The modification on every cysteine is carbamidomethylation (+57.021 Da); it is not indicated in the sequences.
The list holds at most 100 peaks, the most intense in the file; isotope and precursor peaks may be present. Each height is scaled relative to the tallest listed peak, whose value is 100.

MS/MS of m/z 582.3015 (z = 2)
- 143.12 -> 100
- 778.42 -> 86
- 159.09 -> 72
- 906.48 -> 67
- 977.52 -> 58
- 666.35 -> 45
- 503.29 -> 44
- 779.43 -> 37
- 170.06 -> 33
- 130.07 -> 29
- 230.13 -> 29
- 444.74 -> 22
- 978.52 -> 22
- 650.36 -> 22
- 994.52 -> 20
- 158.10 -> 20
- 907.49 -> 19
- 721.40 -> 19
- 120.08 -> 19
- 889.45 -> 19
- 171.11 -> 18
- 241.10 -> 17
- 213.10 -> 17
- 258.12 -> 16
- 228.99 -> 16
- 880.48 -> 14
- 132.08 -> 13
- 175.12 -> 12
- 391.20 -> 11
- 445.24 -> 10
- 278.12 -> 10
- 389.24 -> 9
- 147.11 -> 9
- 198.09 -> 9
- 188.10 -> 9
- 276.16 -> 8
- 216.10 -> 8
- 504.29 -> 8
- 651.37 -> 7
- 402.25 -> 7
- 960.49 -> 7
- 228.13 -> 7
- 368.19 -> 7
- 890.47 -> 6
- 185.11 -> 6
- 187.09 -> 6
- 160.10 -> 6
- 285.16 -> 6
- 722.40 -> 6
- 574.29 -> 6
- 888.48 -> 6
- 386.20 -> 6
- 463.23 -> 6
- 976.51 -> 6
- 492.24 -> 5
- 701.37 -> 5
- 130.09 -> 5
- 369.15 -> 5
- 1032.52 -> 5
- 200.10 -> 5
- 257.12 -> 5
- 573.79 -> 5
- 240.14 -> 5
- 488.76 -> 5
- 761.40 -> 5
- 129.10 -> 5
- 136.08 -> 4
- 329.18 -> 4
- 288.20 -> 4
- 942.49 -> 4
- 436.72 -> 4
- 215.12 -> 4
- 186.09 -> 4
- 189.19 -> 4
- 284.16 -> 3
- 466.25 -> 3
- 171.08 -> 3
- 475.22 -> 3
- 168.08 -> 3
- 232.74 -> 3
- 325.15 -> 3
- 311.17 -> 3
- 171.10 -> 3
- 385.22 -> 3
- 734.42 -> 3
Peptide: no peptide assigned
Precursor neutral mass: 1162.588 Da

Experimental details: Sample details: organism: Metallosphaera javensis; material: whole cells; treatment: none (host monoculture). The digestion used trypsin. These are HCD spectra acquired on Orbitrap Exploris 480.